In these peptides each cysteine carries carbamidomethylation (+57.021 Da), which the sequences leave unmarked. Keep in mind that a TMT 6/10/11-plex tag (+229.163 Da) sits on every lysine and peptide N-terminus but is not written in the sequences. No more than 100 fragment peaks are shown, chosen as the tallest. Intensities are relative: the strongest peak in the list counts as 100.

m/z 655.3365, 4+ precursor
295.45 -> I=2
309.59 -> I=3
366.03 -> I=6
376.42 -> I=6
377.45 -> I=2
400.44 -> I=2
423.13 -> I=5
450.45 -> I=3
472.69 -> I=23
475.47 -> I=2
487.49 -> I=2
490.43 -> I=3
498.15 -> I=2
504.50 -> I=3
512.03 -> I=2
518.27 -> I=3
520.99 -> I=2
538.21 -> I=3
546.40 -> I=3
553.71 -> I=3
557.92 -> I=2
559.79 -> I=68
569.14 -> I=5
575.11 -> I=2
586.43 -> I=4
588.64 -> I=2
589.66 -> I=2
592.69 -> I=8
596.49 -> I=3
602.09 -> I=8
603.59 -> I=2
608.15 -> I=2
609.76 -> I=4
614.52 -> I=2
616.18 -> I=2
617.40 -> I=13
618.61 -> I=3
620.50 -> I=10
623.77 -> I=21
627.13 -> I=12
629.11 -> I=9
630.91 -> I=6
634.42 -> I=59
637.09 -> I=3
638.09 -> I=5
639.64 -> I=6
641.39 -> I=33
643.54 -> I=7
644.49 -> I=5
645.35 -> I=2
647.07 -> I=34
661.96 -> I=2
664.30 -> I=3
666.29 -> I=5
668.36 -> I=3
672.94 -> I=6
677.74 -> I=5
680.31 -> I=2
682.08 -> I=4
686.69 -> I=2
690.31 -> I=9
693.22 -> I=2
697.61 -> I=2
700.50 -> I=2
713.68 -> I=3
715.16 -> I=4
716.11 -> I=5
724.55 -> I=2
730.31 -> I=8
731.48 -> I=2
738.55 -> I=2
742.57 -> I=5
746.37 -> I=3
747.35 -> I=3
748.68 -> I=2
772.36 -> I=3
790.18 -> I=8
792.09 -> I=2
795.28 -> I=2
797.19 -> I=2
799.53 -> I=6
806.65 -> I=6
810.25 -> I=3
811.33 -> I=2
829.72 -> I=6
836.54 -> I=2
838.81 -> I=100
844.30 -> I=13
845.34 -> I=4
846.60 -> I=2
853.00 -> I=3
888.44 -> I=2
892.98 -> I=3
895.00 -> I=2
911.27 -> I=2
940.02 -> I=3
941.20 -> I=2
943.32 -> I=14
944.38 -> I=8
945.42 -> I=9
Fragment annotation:
690.31 y9++
790.18 y11++ +SL
838.81 y12++ +P
945.42 y14++ +NV
518.27 b2+ +QC
617.40 b3+ +V
730.31 b4+ +I
844.30 b5+ +N
943.32 b6+ +V
620.50 b9++ +PSL
731.48 b4+ isotope
845.34 b5+ isotope
944.38 b6+ isotope
Proposed sequence: QCVINVPSLCGM[+15.9949]DHTEKR
Match confidence: 99%
Mods: oxidation on M12; Formula: C103[13C]8H186N30[15N]2O34S3; Precursor mass error: -0.4 ppm; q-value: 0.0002; From protein: Protein kinase C alpha type (PRKCA, P17252); Residues: 142-159; Measured neutral mass: 2617.317 Da; Residues the ladder does not order: Q1-C2, S8-L9, C10-R18

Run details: Sample organism: Homo sapiens. Conditions of this sample: run type: fraction series; material: hiPSC-derived pancreatic endocrine cells and adult pancreatic islets (mixed in TMT pool); extract: basic pH reversed-phase peptide fraction. The protease here was trypsin. MS2 spectra: CID, acquired on Orbitrap Fusion. Expect fragment mass errors of up to 0.5 m/z.